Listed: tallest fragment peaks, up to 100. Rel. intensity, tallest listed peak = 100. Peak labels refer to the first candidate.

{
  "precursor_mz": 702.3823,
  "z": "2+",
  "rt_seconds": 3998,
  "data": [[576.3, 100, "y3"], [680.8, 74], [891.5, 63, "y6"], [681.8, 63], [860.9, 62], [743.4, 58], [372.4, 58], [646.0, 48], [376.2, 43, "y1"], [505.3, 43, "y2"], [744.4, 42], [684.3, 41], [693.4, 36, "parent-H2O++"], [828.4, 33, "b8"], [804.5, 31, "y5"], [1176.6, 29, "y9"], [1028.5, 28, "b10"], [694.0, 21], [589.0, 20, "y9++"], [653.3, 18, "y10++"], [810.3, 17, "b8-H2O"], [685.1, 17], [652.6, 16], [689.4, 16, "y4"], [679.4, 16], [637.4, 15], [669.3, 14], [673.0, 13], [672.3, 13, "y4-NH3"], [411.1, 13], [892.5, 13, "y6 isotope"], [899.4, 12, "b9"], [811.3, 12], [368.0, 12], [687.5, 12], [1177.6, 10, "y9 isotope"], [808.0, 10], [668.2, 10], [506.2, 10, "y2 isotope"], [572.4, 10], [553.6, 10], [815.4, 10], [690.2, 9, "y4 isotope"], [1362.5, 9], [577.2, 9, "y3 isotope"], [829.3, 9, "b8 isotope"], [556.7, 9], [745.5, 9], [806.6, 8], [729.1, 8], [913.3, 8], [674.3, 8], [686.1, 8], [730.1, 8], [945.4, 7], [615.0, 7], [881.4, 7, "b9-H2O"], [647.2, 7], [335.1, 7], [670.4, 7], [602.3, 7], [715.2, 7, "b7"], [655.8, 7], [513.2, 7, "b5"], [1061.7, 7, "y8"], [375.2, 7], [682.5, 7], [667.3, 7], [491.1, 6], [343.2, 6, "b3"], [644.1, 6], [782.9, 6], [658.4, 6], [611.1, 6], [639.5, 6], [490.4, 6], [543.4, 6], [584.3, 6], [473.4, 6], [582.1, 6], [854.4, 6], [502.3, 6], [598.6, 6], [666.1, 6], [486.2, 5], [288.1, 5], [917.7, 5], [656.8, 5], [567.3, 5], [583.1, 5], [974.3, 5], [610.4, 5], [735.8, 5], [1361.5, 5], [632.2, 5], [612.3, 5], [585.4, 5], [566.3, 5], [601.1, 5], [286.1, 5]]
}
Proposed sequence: VQDGLSDIAEK[TMT6plex], probability 99%
Modifications: a TMT 6/10/11-plex tag on K11
Molecular formula: C57[13C]4H103N14[15N]O22
Monoisotopic mass: 1402.7507 Da
Share of listed intensity explained: 38%
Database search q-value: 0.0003
Protein: Transcriptional regulator ATRX (ATRX, P46100)
Precursor neutral mass: 1402.750 Da
Residues whose order the peaks leave open: G4-L5

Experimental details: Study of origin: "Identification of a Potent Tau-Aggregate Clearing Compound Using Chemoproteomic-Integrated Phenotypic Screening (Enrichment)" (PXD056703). Sample source (organism): Homo sapiens. Conditions of this sample: strain: SH-SY5Y; material: cell lysate; extract: streptavidin enrichment of probe-labelled proteins. The sample was digested using trypsin. Spectra were acquired by CID fragmentation; the instrument was Orbitrap Fusion Lumos. Fragments were measured at unit resolution, so match them within 0.5 m/z.